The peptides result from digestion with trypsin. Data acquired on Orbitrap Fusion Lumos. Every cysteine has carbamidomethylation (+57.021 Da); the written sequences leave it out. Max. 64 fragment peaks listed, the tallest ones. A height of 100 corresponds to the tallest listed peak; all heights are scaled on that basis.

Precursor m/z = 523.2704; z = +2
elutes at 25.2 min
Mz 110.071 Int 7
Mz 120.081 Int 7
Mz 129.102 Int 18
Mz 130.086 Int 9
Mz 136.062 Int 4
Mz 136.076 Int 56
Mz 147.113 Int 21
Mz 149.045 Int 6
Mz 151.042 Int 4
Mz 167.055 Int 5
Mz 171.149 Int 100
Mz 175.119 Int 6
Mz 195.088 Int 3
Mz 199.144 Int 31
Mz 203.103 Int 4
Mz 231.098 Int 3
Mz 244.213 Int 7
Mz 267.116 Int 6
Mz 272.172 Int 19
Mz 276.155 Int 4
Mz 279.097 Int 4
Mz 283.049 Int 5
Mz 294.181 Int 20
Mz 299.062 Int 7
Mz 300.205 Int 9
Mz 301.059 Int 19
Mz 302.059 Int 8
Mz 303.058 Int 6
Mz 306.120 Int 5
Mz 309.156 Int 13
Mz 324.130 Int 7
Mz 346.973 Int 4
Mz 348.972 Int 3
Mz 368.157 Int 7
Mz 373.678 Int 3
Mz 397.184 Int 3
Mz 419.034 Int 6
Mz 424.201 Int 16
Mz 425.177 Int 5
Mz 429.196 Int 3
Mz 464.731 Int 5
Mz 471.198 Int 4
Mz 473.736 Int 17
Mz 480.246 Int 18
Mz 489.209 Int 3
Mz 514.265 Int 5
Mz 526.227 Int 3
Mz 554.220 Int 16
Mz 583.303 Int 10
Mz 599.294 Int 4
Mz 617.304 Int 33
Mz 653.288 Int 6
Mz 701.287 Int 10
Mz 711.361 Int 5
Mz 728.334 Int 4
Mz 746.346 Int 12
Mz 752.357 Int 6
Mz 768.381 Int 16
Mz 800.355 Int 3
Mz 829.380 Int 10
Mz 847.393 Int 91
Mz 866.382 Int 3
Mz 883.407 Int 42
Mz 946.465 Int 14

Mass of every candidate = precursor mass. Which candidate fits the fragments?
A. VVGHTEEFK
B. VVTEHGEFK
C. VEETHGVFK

B, VVTEHGEFK.

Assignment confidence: secure, 99%
Peak assignments:
110.071,imm. H
120.081,imm. F
129.102,y1-H2O
130.086,y1-NH3
147.113,y1
171.149,a2
195.088,internal-HG
199.144,b2
203.103,internal-TE-CO
231.098,internal-TE
294.181,y2
306.120,internal-EHG-H2O
309.156,y5^2
324.130,internal-EHG
368.157,internal-TEH
373.678,y6^2
424.201,y7^2
425.177,internal-TEHG
464.731,y8-H2O^2
471.198,internal-HGEF
473.736,y8^2
480.246,y4
514.265,prec-H2O^2
599.294,y5-H2O
617.304,y5
728.334,y6-H2O
746.346,y6
752.357,b7
829.380,y7-H2O
847.393,y7
946.465,y8